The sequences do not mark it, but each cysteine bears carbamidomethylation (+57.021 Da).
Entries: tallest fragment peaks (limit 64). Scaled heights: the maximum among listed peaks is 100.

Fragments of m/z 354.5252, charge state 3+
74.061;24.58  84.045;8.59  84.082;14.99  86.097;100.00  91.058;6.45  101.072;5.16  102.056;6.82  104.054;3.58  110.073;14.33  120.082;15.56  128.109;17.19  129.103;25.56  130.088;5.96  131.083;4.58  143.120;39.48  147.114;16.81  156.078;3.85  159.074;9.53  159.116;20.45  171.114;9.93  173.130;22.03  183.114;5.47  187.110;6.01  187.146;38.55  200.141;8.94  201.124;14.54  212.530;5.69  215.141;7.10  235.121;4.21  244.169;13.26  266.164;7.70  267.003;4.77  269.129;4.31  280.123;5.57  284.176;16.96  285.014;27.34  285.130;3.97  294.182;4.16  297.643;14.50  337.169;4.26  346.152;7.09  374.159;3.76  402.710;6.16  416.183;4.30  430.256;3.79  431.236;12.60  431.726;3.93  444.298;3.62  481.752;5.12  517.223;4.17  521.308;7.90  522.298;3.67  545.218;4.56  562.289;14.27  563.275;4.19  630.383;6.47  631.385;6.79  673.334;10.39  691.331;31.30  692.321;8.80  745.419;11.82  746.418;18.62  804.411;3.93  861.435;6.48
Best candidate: VTGIEMFHK (confidence 99%)
Modified residues: none | Elemental formula: C48H76N12O13S | Matched intensity: 57% | Bonds covered: 8 of 8 | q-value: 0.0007 | Observed mass: 1060.554 Da | Specificity: one end was not made by the enzyme | Order not fixed by the main ion series: none
Peaks accounted for: 147.114 y_1 +K, 74.061 y_1^2, 284.176 y_2 +H, 431.236 y_3 +F, 562.289 y_4 +M, 691.331 y_5 +E, 804.411 y_6 +I, 402.710 y_6^2, 861.435 y_7 +G, 481.752 y_8^2 +T, 201.124 b_2 +VT, 129.103 y_1-18, 130.088 y_1-17, 266.164 y_2-18, 337.169 y_5-18^2, 183.114 b_2-18, 173.130 a_2, 143.120 GI-28 internal, 171.114 GI internal, 84.045 imm. E-18, 84.082 imm. K-17, 86.097 imm. L/I, 102.056 imm. E, 104.054 imm. M, 110.073 imm. H, 120.082 imm. F

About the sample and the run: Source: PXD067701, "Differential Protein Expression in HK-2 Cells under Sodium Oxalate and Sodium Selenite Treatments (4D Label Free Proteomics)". The sample was sourced from Homo sapiens. Conditions of this sample: strain: HK-2; material: cells. Proteolytic enzyme: trypsin. Run on Q Exactive, fragmented with HCD.